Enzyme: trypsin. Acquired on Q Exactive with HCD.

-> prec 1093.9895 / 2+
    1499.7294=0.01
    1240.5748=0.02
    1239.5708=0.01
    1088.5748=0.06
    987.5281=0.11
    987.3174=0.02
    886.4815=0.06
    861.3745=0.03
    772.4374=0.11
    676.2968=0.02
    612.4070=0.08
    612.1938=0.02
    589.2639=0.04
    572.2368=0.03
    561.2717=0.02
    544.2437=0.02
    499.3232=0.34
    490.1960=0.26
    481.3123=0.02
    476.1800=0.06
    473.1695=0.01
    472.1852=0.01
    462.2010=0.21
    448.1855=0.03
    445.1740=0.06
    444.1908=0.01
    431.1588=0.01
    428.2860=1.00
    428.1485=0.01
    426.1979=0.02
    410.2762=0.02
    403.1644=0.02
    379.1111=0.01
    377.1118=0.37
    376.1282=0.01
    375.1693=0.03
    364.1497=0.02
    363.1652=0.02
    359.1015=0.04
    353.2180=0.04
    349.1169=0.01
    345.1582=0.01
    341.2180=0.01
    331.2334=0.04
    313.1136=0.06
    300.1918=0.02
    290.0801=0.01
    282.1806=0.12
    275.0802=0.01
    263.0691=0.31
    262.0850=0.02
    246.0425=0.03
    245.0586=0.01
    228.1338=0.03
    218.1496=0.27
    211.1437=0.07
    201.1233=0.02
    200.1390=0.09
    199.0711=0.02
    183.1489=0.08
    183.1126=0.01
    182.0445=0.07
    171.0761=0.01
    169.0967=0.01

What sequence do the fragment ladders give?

Precursor at m/z 1093.9895 and 2+, hence neutral mass 2185.964 Da.

y ions in order from the C-terminus, measured from water plus a proton (19.018):
y2 218.1496: +199.1318 = a gap consistent with A + K
y3 331.2334: +113.0838 = L/I
y4 428.2860: +97.0526 = P
y5 499.3232: +71.0372 = A
y6 612.4070: +113.0838 = L/I
y7 772.4374: +160.0304 = C(+57.02)
y8 886.4815: +114.0441 = N
y9 987.5281: +101.0466 = T
y10 1088.5748: +101.0467 = T
y11 1239.5708: +150.9960 = C(+47.98)
From the last y ion up to MH+: 947.40 = an unread stretch

Beginning at a proton (1.007), read the b ions from the N-terminus:
b2 263.0691: +262.0618 = a gap consistent with D + M(+15.99), or M + M
b3 377.1118: +114.0427 = N
b4 490.1960: +113.0842 = L/I
b5 589.2639: +99.0679 = V
b6 676.2968: +87.0329 = S
b8 861.3745: +185.0777 = a gap consistent with A + N, or G + Q

The complement of y 1239.5708 lies 87.03 from b 861.3745: S

Putting the steps together: {262.0618}NLVS{185.0777}SC(triox)TTNC(cam)LAPL{199.1318}. This is not a full sequence. Mass does not tell L from I, so L stands for either.

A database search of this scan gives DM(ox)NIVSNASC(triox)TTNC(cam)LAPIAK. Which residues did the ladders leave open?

Gap 262.0618 -> DM(ox) (262.062)
Gap 185.0777 -> NA (185.080)
Gap 199.1318 -> AK (199.132)
Peptide mass: 2185.965 Da (calculated).

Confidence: probable
Explained peaks:
169.0967,int(AP)
183.1489,int(PI-CO)
199.0711,b2-CH4SO
200.1390,y2-H2O
201.1233,y2-NH3
211.1437,int(PI)
218.1496,y2
228.1338,int(NI)
245.0586,b2-H2O
262.0850,int(M(ox)N)
263.0691,b2
275.0802,int(NC(cam))
282.1806,int(LAP)
300.1918,int(IVS)
313.1136,b3-CH4SO
331.2334,y3
345.1582,int(C(cam)LA)
349.1169,a3
353.2180,int(APIA)
359.1015,b3-H2O
375.1693,int(M(ox)NI)
376.1282,int(TNC(cam))
377.1118,b3
410.2762,y4-H2O
426.1979,b4-CH4SO
428.2860,y4
462.2010,a4
472.1852,b4-H2O
473.1695,b4-NH3
490.1960,b4
499.3232,y5
561.2717,a5
572.2368,b5-NH3
589.2639,b5
612.4070,y6
676.2968,b6
772.4374,y7
861.3745,b8
886.4815,y8
987.5281,y9
1088.5748,y10
1239.5708,y11
1240.5748,y11+i